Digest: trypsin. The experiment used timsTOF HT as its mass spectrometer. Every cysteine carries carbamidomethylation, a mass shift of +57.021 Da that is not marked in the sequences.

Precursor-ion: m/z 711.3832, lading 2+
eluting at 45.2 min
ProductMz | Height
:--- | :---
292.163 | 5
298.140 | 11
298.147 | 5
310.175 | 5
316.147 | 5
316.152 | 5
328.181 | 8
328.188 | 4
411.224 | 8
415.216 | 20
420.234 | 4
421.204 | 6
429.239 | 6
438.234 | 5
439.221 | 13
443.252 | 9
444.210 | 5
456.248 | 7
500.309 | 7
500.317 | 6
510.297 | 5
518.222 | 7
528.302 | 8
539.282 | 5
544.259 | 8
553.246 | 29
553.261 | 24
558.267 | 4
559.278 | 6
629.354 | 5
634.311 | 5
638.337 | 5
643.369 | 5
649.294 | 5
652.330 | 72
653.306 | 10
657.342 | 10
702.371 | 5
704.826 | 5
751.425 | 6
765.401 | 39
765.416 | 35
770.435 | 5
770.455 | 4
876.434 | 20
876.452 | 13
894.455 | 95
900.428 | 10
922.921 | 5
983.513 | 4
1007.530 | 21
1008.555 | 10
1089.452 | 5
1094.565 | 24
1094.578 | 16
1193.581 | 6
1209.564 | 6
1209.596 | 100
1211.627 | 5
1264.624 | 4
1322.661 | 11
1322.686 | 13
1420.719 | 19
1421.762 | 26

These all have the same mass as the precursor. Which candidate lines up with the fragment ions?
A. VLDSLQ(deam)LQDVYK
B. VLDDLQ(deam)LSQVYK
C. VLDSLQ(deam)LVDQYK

C: VLDSLQ(deam)LVDQYK.

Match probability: 0.99
Assigned peaks: y2 at 310.175; y3 at 438.234; y4 at 553.261; y5 at 652.330; y6 at 765.416; y7 at 894.455; y8 at 1007.530; y9 at 1094.578; y10 at 1209.596; y11 at 1322.686; b3 at 328.188; b4 at 415.216; b5 at 528.302; b6 at 657.342; b7 at 770.435; y2-H2O at 292.163; y3-NH3 at 421.204; y5-H2O at 634.311; y7-H2O at 876.452; y7-NH3^2 at 439.221; y9-NH3^2 at 539.282; b5-H2O at 510.297; a5 at 500.309; a6 at 629.354; precursor-H2O^2 at 702.371; int(LDS-H2O) at 298.140; int(LDS) at 316.152; int(SLQ(deam)L) at 443.252; int(LVDQ) at 456.248